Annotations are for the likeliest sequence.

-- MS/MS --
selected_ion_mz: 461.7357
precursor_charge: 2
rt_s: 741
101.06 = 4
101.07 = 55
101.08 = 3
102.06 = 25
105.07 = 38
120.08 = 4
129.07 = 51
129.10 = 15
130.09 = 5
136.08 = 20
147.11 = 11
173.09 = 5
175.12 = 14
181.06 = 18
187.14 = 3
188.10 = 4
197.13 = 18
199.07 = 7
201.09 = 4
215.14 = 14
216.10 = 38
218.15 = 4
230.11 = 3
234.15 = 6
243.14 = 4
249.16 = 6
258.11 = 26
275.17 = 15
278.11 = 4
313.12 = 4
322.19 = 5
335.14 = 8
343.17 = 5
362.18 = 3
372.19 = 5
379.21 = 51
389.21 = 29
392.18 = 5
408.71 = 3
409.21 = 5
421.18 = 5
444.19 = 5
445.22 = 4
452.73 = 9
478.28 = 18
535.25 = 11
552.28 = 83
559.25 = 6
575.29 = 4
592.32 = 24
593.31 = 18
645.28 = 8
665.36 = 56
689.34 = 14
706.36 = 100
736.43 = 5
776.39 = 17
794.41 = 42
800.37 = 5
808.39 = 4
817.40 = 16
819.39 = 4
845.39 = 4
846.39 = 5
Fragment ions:
y1 +K	147.11
y2 +A	218.15
y3 +G	275.17
y4 +N	389.21
y5 +Y	552.28
y6 +I	665.36
y7 +E	794.41
b2 +GA	129.07
b3 +E	258.11
y1-H2O	129.10
y1-NH3	130.09
y4-NH3	372.19
y5-NH3	535.25
y7-H2O	776.39
a2	101.07
a3	230.11
prec-H2O(2+)	452.73
int AE-CO	173.09
int AE	201.09
int EI-CO	215.14
int EI	243.14
int YN	278.11
int YNG	335.14
imm. E	102.06
imm. Y	136.08
Sequence: GAEIYNGAK
Estimated confidence: firm, 99%
PTMs: none; Elemental formula: C40H63N11O14; Error: +1.4 ppm; Species: Cellulophaga lytica
Probably mixed in: SQNNVGFR (2+), giving y1 175.12, b2 216.10, y2 322.19, y3 379.21, y4 478.28, y5 592.32, y6 706.36

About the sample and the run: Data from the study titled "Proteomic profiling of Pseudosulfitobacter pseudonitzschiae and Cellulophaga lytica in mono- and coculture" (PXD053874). Species listed for the study: Cellulophaga lytica and Pseudosulfitobacter pseudonitzschiae. Conditions of this sample: material: cells from agar colonies; medium: RMAR agar (1.2% agar). Digested with trypsin. Fragmentation was carried out by HCD, with Orbitrap Exploris 480 as the instrument.